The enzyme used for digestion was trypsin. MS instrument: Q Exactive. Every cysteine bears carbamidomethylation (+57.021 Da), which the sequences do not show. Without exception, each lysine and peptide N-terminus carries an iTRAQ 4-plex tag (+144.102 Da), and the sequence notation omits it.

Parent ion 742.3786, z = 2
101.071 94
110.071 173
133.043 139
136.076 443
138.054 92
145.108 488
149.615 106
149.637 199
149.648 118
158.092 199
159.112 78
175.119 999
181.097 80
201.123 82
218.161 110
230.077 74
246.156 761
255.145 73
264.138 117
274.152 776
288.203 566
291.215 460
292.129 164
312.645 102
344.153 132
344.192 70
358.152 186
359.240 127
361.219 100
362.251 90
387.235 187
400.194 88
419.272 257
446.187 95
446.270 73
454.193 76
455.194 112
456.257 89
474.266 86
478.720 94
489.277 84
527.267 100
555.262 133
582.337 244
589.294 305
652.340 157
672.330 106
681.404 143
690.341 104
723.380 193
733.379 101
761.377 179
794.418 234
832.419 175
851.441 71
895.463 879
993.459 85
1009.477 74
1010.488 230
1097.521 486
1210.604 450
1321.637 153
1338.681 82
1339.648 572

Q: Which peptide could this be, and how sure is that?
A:
1) ELSDTAAYQSVR	99%

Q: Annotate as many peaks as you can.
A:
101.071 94 immonium Q
110.071 173 ?
133.043 139 ?
136.076 443 immonium Y
138.054 92 ?
145.108 488 cleaved tag
149.615 106 ?
149.637 199 ?
149.648 118 ?
158.092 199 y(1)-NH3
159.112 78 ?
175.119 999 y(1)
181.097 80 ?
201.123 82 int(LS)
218.161 110 ?
230.077 74 ?
246.156 761 a(1)
255.145 73 ?
264.138 117 ?
274.152 776 b(1)
288.203 566 ?
291.215 460 ?
292.129 164 int(YQ)
312.645 102 ?
344.153 132 ?
344.192 70 y(3)-NH3
358.152 186 ?
359.240 127 a(2)
361.219 100 y(3)
362.251 90 ?
387.235 187 b(2)
400.194 88 ?
419.272 257 ?
446.187 95 ?
446.270 73 a(3)
454.193 76 ?
455.194 112 ?
456.257 89 b(3)-H2O
474.266 86 b(3)
478.720 94 ?
489.277 84 y(4)
527.267 100 ?
555.262 133 ?
582.337 244 ?
589.294 305 b(4)
652.340 157 y(5)
672.330 106 b(5)-H2O
681.404 143 ?
690.341 104 b(5)
723.380 193 y(6)
733.379 101 p-H2O++
761.377 179 b(6)
794.418 234 y(7)
832.419 175 b(7)
851.441 71 ?
895.463 879 y(8)
993.459 85 y(9)-NH3
1009.477 74 ?
1010.488 230 y(9)
1097.521 486 y(10)
1210.604 450 y(11)
1321.637 153 ?
1338.681 82 ?
1339.648 572 ?

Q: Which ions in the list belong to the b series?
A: b1, b2, b3, b4, b5, b6 and b7.